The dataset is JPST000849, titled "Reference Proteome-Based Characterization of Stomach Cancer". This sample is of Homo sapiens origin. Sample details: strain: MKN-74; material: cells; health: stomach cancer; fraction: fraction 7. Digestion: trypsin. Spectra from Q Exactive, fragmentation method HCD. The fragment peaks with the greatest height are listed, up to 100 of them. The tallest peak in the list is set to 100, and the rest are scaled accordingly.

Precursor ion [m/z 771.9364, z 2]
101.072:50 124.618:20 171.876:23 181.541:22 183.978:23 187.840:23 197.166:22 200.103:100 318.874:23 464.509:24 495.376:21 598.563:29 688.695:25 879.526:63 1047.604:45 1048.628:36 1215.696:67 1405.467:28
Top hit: AQQPAPAPAPLGTPVK (confidence 90%)
Mods: none | Formula: C70H115N19O20 | Theoretical neutral mass: 1541.8566 Da | Mass error: +1.1 ppm | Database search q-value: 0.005 | From protein: Myocardin-related transcription factor A (MRTFA, Q969V6) | Position in protein: 561-576 | Protein's organism: Homo sapiens | Neutral mass: 1541.858 Da | Stretches of unproven order: A1-Q2, P4-A5, P6-A7, P8-K16
Peak labels: 101.07 [immonium Q], 200.10 [b2], 879.53 [y9], 1047.60 [y11], 1215.70 [y13]